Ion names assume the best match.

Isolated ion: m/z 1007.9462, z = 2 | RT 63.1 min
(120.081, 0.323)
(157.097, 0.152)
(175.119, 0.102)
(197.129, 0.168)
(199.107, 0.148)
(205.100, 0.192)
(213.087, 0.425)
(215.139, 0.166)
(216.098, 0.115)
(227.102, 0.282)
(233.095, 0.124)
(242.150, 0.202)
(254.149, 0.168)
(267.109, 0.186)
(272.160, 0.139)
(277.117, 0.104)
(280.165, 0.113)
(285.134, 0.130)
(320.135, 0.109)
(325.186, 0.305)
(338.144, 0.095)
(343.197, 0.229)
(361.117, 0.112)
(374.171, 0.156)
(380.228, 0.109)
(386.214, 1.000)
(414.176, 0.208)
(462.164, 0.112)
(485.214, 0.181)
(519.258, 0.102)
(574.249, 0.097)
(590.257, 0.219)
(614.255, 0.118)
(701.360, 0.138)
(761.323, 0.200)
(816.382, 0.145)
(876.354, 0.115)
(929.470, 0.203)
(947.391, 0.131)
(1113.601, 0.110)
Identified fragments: 120.081 imm F, 325.186 b(4)-18, 343.197 b(4), 590.257 y(5), 242.150 b(3), 816.382 b(8)
Candidates, best first:
1. AGLTMNDIDAFEFHEAFS (prob. 60%)
Measured neutral mass: 2013.878 Da

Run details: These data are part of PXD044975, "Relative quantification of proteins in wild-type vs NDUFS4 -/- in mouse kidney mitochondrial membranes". Material from Mus musculus was analysed. Kidney mitochondrial membranes (20 µg) digested with trypsin in 0.5% deoxycholate for 48 h; deoxycholate removed by ethyl acetate extraction; nano C18 reverse-phase LC, 84 min gradient; Q Exactive Plus, HCD top-10 DDA, label-free. Sample conditions: material: kidney mitochondrial membranes; genotype: Ndufs4 knockout (-/-); health: Leigh syndrome model; time: age 4-5 weeks. Peptides were produced with trypsin as the protease. For these spectra the fragmentation method was HCD.